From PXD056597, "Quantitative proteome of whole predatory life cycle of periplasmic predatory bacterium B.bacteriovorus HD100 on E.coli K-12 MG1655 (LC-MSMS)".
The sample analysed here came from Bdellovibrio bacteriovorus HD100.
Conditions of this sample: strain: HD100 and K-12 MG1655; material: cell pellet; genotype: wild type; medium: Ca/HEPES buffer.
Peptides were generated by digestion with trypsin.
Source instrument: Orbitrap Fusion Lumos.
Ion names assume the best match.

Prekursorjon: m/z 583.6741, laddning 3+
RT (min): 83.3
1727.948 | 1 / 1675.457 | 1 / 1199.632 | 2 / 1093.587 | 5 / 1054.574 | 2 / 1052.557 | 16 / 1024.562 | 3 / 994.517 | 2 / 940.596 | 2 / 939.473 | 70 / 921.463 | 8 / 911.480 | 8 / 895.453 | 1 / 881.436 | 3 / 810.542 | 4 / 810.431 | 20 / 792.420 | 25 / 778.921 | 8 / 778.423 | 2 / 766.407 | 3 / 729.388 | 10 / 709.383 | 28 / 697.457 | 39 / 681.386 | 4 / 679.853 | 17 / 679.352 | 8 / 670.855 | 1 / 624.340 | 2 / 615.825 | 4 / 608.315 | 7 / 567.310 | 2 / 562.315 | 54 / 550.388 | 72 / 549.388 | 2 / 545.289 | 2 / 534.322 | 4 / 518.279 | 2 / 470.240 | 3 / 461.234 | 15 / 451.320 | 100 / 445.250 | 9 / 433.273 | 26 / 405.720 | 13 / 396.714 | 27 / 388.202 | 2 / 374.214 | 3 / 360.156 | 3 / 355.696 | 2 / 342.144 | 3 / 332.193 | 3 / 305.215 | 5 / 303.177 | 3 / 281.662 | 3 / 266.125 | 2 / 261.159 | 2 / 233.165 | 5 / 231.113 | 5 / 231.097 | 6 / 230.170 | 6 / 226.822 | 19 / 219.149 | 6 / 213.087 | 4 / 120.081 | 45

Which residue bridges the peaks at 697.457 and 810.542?
Spacing 113.085 -> leucine or isoleucine (L/I), residue mass 113.084.

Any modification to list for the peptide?
The answer is yes: a TMTpro tag on the N-terminus and a TMTpro tag on K9.

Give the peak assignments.
Imm-F at 120.081, int. TE-H2O at 213.087, int. TE at 231.097, int. LF-CO at 233.165, int. LF at 261.159, tag ion at 305.215, b1 at 433.273, y1 at 451.320, a2 at 534.322, b2-NH3 at 545.289, y2 at 550.388, b2 at 562.315, a3 at 681.386, y3 at 697.457, b3 at 709.383, b4-H2O at 792.420, b4 at 810.431, y4 at 810.542, a5 at 911.480, b5-H2O at 921.463, b5 at 939.473, a6 at 1024.562, b6 at 1052.557, b7 at 1199.632

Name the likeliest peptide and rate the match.
[TMTpro]-QEFTELFVK[TMTpro] - 99%
Likely also present: [TMTpro]-DFNEALVHQVVVAYAAGAR (4+, m/z 584.32): y3 at 303.177, y4 at 374.214, y5 at 445.250, b2 at 567.310, y6 at 608.315, y7 at 679.352, y8 at 778.423, b5 at 881.436, b6 at 994.517, b7 at 1093.587